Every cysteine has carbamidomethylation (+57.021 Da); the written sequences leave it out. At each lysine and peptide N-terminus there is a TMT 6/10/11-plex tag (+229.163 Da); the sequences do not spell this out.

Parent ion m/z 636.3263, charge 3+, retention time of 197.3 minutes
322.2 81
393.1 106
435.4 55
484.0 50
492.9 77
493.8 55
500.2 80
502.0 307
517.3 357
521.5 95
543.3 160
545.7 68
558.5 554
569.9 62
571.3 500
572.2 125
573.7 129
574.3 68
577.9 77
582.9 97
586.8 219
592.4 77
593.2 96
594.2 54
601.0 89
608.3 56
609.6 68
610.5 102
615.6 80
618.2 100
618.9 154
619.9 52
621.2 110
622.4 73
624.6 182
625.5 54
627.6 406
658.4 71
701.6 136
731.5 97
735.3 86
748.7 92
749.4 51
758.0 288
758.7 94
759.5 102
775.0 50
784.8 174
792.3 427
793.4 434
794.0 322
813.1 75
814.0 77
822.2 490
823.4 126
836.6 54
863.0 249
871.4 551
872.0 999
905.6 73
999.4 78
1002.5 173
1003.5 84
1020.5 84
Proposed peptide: VIESTQDLGNDLAGVM[Oxidation] (90%)
Modified residues: oxidation on M16
Molecular formula: C77[13C]4H136N19[15N]O30S
Precursor mass error: +0.7 ppm
Matched intensity: 46%
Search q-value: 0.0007
Protein match: Spectrin beta chain (Sptbn1, A6JQC5)
Neutral mass: 1905.957 Da
Stretches of unproven order: V1-E3
Marked peaks:
322.2 81 y3
393.1 106 y4
435.4 55 ?
484.0 50 ?
492.9 77 ?
493.8 55 ?
500.2 80 ?
502.0 307 ?
517.3 357 ?
521.5 95 ?
543.3 160 a3
545.7 68 ?
558.5 554 b8++
569.9 62 ?
571.3 500 b3
572.2 125 b3 13C
573.7 129 ?
574.3 68 ?
577.9 77 b9-H2O++
582.9 97 ?
586.8 219 b9++
592.4 77 ?
593.2 96 ?
594.2 54 ?
601.0 89 ?
608.3 56 ?
609.6 68 ?
610.5 102 ?
615.6 80 ?
618.2 100 ?
618.9 154 ?
619.9 52 ?
621.2 110 y6
622.4 73 ?
624.6 182 ?
625.5 54 ?
627.6 406 ?
658.4 71 b4
701.6 136 b11++
731.5 97 ?
735.3 86 y7
748.7 92 ?
749.4 51 ?
758.0 288 b12++
758.7 94 ?
759.5 102 b5
775.0 50 ?
784.8 174 ?
792.3 427 y8
793.4 434 b13++
794.0 322 ?
813.1 75 ?
814.0 77 ?
822.2 490 b14++
823.4 126 ?
836.6 54 ?
863.0 249 ?
871.4 551 b15++
872.0 999 ?
905.6 73 ?
999.4 78 ?
1002.5 173 b7
1003.5 84 b7 13C
1020.5 84 y10

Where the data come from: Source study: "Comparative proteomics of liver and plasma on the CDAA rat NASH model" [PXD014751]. Material from Rattus norvegicus was analysed. Sample conditions: strain: Han Wistar (RjHan:WI); time: 12 weeks on diet; diet: CDAA and CSAA animals mixed in one TMT plex. The protein sample was treated with trypsin for digestion. Instrument and fragmentation method: Orbitrap Fusion Lumos, CID. Fragments were measured at unit resolution, so match them within 0.5 m/z.